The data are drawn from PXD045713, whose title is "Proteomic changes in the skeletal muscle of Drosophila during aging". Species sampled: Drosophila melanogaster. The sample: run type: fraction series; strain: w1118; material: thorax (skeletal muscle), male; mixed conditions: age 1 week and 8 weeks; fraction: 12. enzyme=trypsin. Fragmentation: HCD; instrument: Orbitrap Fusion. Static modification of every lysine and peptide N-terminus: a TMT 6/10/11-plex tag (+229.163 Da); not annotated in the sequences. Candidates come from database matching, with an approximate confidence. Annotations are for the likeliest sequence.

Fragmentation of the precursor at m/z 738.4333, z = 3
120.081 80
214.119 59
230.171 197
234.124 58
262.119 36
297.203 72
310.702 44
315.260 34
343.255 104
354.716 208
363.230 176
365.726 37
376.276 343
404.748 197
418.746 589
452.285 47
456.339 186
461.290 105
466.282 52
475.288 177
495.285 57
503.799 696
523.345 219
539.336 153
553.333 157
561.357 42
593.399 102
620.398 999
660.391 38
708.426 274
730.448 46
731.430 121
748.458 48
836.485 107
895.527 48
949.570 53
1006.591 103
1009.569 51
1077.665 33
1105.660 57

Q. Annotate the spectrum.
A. 376.276: y1 +K, 523.345: y2 +F, 620.398: y3 +P, 310.702: y3++, 748.458: y4 +Q, 895.527: y5 +F, 1009.569: y6 +N, 343.255: b1 +L, 456.339: b2 +L, 593.399: b3 +H, 297.203: b3++, 708.426: b4 +D, 354.716: b4++, 836.485: b5 +Q, 418.746: b5++, 949.570: b6 +L, 475.288: b6++, 1006.591: b7 +G, 503.799: b7++, 1105.660: b8 +V, 553.333: b8++, 730.448: y4-H2O, 731.430: y4-NH3, 466.282: b6-H2O++, 495.285: b7-NH3++, 315.260: a1, 1077.665: a8, 214.119: internal VN, 234.124: internal NF-CO, 262.119: internal NF, 120.081: imm(F), 230.171: whole tag

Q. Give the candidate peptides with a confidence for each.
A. LLHDQLGVVNFQPFK
Estimated confidence: confident, 99%
Not ruled out: none

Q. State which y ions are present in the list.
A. y1, y2, y3, y4, y5 and y6.

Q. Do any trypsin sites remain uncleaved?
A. Zero.